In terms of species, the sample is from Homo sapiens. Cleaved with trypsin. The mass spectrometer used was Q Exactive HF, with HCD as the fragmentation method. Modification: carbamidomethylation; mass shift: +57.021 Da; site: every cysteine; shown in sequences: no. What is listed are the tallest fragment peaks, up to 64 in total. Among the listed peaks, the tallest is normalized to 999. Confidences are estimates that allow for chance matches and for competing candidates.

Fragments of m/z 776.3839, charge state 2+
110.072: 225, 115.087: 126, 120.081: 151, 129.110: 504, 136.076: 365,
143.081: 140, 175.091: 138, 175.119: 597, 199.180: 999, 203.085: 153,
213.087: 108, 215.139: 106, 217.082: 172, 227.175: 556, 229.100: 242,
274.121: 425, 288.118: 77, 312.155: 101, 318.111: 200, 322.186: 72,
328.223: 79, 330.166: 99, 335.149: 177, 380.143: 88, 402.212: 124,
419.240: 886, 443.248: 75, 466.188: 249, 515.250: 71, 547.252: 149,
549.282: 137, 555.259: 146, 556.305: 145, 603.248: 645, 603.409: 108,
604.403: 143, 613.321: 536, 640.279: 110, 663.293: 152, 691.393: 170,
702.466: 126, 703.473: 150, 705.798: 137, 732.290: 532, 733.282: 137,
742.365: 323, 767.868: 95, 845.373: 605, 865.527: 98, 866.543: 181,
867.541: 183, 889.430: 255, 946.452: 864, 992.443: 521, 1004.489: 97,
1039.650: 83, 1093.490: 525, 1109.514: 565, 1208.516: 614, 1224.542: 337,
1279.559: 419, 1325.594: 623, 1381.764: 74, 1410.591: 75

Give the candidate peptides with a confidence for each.
ILTDYGFEGHPFR
Reliability: confident, 99%

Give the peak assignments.
175.119 is y1 | 322.186 is y2 | 419.240 is y3 | 613.321 is y5 | 742.365 is y6 | 889.430 is y7 | 946.452 is y8 | 1109.514 is y9 | 555.259 is y9^2 | 1224.542 is y10 | 1325.594 is y11 | 663.293 is y11^2 | 227.175 is b2 | 328.223 is b3 | 443.248 is b4 | 402.212 is y3-NH3 | 199.180 is a2 | 767.868 is precursor-NH3^2 | 215.139 is int. LT | 217.082 is int. TD | 312.155 is int. LTD-H2O | 330.166 is int. LTD | 380.143 is int. TDY | 110.072 is imm(H) | 120.081 is imm(F) | 136.076 is imm(Y)

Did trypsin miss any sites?
No site was missed.

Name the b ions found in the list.
b2, b3 and b4.

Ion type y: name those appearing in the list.
y1, y2, y3, y5, y6, y7, y8, y9, y10 and y11.